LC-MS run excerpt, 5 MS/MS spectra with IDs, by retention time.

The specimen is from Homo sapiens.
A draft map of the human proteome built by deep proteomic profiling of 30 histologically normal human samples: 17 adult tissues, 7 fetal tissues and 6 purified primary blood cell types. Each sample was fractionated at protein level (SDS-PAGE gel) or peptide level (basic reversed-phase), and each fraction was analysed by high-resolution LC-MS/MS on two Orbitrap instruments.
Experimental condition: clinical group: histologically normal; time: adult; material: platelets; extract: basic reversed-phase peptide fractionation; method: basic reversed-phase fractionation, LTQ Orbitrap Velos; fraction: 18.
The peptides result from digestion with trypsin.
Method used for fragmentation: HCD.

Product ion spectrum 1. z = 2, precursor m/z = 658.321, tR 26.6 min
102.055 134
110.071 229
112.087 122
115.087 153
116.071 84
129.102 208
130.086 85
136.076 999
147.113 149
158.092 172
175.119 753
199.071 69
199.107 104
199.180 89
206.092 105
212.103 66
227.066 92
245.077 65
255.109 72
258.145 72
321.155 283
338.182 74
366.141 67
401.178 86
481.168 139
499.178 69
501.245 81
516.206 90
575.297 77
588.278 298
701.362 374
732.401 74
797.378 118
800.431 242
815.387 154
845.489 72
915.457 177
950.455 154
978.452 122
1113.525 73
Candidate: EDRDVLSYYR 0.99
Modified residues: none; Matched intensity: 70%; Taxon: Homo sapiens
Labelled peaks:
ion	m/z
Y immonium	136.076
y1	175.119
y5	701.362
y4	588.278
y2-NH3	321.155
y6	800.431
y7	915.457
y1-NH3	158.092
a8	950.455
b7	815.387
a1	102.055
b8	978.452
R-NH3 immonium	112.087
b7-H2O	797.378
b2-H2O	227.066
b4	516.206
b3	401.178
y3	501.245
y2	338.182
b4-NH3	499.178
b2	245.077

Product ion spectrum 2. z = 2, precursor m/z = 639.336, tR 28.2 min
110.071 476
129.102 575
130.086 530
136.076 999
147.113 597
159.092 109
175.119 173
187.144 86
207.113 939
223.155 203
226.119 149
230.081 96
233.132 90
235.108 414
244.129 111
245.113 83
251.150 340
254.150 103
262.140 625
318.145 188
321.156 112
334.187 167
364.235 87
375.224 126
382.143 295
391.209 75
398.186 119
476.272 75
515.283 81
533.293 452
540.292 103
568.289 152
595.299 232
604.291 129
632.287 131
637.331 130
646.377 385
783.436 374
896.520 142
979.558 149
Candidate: AYM(+15.99)LHIGTLDK 0.99
Modified residues: oxidation on M3; Matched intensity: 87%; Taxon: Homo sapiens
Labelled peaks:
ion	m/z
Y immonium	136.076
a2	207.113
y2	262.140
y1	147.113
y1-H2O	129.102
y1-NH3	130.086
H immonium	110.071
y5	533.293
b2	235.108
y6	646.377
y7	783.436
internal LH	251.150
b3	382.143
y10-NH3++	595.299
internal LH-CO	223.155
b3-CH4SO	318.145
b5-CH4SO	568.289
y9-CH4SO	979.558
y8	896.520
b5	632.287
a5	604.291
y3	375.224
internal M(+15.99)LH	398.186
y2-H2O	244.129
internal LHI	364.235
y2-NH3	245.113
y5-H2O	515.283
y4	476.272

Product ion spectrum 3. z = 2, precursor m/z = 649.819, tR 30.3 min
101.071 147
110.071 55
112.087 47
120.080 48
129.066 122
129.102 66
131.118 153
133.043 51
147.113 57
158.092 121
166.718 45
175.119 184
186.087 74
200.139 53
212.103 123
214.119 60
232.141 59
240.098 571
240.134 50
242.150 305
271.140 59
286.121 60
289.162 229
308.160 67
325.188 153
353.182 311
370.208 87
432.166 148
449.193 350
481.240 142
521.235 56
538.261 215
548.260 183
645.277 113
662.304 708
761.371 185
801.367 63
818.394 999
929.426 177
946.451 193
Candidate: (-17.03)-QQLQGVNVC(+57.02)GGR 0.99
Modified residues: cyclisation to pyroglutamate on the N-terminus and carbamidomethylation on C9; Matched intensity: 89%; Taxon: Homo sapiens
Labelled peaks:
ion	m/z
y8	818.394
y6	662.304
b2	240.098
y4	449.193
b3	353.182
internal QL	242.150
y3	289.162
b5	538.261
y9	946.451
y7	761.371
y1	175.119
y5	548.260
y9-NH3	929.426
a3	325.188
y4-NH3	432.166
Q immonium	101.071
b4	481.240
a2	212.103
y1-NH3	158.092
y6-NH3	645.277
internal QLQ	370.208
internal QG	186.087
y8-NH3	801.367
internal VN	214.119
y2	232.141
internal GVN	271.140
b5-NH3	521.235
C(cam) immonium	133.043
R-NH3 immonium	112.087

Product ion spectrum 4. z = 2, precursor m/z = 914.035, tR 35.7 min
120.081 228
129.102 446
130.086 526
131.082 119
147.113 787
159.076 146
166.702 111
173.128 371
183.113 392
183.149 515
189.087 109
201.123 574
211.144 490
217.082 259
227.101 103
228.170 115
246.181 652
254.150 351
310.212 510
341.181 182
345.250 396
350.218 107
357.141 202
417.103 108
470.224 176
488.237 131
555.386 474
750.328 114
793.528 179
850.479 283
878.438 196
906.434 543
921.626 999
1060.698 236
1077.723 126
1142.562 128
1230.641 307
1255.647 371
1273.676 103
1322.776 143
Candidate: ISASEFDRPLRPIVVK 0.99
Modified residues: none; Matched intensity: 87%; Taxon: Homo sapiens
Labelled peaks:
ion	m/z
y8	921.626
y1	147.113
y2	246.181
b2	201.123
b8	906.434
y1-NH3	130.086
internal PL-CO	183.149
internal PIV	310.212
internal PL	211.144
y5	555.386
y1-H2O	129.102
y3	345.250
b2-H2O	183.113
a2	173.128
b11-NH3	1255.647
b3-H2O	254.150
internal SE	217.082
y9-NH3	1060.698
F immonium	120.081
a8	878.438
b4-H2O	341.181
b5-H2O	470.224
internal SA	159.076
y11-NH3	1322.776
b5	488.237
y9	1077.723
internal SA-CO	131.082
y2-H2O	228.170
b7	750.328
internal SE-CO	189.087

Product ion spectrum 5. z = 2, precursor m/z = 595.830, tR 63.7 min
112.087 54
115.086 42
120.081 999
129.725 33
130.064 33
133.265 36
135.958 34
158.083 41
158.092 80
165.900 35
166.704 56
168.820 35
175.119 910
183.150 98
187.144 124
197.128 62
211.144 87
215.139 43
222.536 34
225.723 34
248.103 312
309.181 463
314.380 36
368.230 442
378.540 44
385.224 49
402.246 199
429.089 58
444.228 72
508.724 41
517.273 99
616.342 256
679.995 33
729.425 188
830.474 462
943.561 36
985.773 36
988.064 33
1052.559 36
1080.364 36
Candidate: (+43.01)-GFITIVDVQR 0.99
Modified residues: carbamylation on the N-terminus; Matched intensity: 68%; Taxon: Homo sapiens
Labelled peaks:
ion	m/z
F immonium	120.081
y1	175.119
y7	830.474
b2	248.103
y5	616.342
y3	402.246
y6	729.425
internal IT-CO	187.144
y4	517.273
y1-NH3	158.092
b4-H2O	444.228
internal IT-H2O	197.128
R-NH3 immonium	112.087
y3-NH3	385.224
internal IT	215.139
y8	943.561